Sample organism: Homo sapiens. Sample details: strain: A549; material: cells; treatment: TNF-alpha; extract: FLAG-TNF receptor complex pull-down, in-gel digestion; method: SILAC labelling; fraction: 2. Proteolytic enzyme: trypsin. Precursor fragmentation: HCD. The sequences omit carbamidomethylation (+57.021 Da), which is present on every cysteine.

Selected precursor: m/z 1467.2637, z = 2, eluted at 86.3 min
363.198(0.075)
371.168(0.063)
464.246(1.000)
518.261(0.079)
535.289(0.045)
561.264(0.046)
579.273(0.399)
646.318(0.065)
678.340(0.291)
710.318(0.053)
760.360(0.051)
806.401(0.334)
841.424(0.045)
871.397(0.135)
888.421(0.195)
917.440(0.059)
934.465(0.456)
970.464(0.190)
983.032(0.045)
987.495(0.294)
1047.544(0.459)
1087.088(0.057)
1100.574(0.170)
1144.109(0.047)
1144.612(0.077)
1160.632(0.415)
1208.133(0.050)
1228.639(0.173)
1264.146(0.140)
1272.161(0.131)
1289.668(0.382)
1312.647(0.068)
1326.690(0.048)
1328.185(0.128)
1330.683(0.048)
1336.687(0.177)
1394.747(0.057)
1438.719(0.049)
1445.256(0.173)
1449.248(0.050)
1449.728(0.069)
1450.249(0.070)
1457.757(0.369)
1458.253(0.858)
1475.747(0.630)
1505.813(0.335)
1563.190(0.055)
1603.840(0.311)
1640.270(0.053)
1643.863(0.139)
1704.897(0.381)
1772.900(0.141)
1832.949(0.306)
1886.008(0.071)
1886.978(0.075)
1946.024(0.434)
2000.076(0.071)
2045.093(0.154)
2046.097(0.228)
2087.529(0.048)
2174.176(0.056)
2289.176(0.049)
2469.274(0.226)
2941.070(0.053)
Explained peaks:
363.20	y3 +STR
464.25	y4 +T
579.27	y5 +D
678.34	y6 +V
806.40	y7 +Q
934.47	y8 +Q
1047.54	y9 +L
1160.63	y10 +L
1289.67	y11 +E
1475.75	y12 +W
1603.84	y13 +K
1704.90	y14 +T
1832.95	y15 +Q
1946.02	y16 +L
2045.09	y17 +V
1087.09	y18 2+ +Q
1144.11	y19 2+ +N
1208.13	y20 2+ +Q
1272.16	y21 2+ +Q
1336.69	y22 2+ +E
518.26	b4
646.32	b5 +Q
760.36	b6 +N
888.42	b7 +Q
987.50	b8 +V
1100.57	b9 +L
1228.64	b10 +Q
1457.76	b12 +TK
1643.86	b13 +W
1772.90	b14 +E
2469.27	b20
561.26	y5-H2O
917.44	y8-NH3
1328.19	y22-NH3 2+
871.40	b7-NH3
970.46	b8-NH3
1312.65	b11-NH3
1458.25	precursor-NH3 2+
371.17	int(QQN)
1144.61	y19 2+ iso1
2046.10	y17 iso1
Sequence: FLEQQNQVLQTKWELLQQVDTSTR via the M+1 peak, fairly high, 90%
Modifications: none; Matched intensity: 85%; Source protein: Keratin, type II cytoskeletal 1 (KRT1, P04264); Taxon: Homo sapiens; Neutral mass: 2932.513 Da (M+1 peak)